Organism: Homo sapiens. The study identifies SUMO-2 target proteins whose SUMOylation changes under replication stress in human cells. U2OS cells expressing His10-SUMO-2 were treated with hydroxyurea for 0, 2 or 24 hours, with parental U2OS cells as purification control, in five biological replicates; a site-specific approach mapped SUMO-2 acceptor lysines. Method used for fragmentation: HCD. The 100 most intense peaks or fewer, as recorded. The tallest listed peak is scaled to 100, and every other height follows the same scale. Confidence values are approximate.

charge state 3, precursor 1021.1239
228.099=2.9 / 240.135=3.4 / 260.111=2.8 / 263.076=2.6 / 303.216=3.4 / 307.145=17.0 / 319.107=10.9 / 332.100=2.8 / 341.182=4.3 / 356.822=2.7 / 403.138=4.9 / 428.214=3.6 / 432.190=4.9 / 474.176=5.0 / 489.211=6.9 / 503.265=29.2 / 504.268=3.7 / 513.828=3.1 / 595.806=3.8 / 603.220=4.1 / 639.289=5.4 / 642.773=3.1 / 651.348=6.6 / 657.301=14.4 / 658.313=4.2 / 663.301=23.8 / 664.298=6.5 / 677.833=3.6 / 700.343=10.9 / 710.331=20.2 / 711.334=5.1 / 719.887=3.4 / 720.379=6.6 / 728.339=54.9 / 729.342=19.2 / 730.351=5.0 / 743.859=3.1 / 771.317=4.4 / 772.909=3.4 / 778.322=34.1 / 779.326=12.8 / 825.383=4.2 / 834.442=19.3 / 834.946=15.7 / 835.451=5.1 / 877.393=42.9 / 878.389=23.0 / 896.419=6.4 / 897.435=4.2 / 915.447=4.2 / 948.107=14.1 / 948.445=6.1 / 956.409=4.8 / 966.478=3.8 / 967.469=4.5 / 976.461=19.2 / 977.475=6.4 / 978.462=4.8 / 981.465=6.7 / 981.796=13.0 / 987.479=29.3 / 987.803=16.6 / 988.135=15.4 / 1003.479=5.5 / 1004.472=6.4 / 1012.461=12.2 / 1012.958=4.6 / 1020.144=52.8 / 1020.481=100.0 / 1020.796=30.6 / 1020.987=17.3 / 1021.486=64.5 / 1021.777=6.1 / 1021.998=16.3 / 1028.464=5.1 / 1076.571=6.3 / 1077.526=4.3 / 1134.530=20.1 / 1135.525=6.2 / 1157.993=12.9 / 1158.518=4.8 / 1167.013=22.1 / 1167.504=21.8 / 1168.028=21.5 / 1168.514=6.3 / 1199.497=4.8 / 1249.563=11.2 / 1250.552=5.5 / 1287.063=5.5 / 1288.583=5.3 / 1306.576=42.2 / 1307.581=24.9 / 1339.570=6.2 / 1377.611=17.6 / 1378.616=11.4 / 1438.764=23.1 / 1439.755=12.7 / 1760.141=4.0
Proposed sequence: SAC(+57.02)LGPAAPAAANSSGDGGAAGDGTVVDC(+57.02)PVC(+57.02)K isolated at M+1
Reliability: 90%
Modifications: carbamidomethylation on C3, carbamidomethylation on C29 and carbamidomethylation on C32
Molecular formula: C122H198N38O48S3
Calculated mass: 3059.3383 Da
Matched intensity: 44%
Cleavages seen: 18 of 32
Protein match: Transcription intermediary factor 1-beta (TRIM28, Q13263)
Order not shown by the fragments: S1-C3, P6-A7, A12-A20, G24-T25, P30-V31, C32-K33
Assigned peaks:
mz,ion
307.145,y2
503.265,y4
663.301,y5
778.322,y6
877.393,y7
976.461,y8
1134.530,y10
1249.563,y11
1306.576,y12
1377.611,y13
1167.013,y25²⁺
319.107,b3
432.190,b4
489.211,b5
657.301,b7
728.339,b8
825.383,b9
896.419,b10
967.469,b11
1288.583,y12-H2O
1157.993,y25-H2O²⁺
639.289,b7-H2O
710.331,b8-H2O
700.343,a8
240.135,int(PAA)
504.268,y4 iso1
664.298,y5 iso1
711.334,b8-H2O iso1
729.342,b8 iso1
730.351,b8 iso2
779.326,y6 iso1
878.389,y7 iso1
1135.525,y10 iso1
1307.581,y12 iso1
1378.616,y13 iso1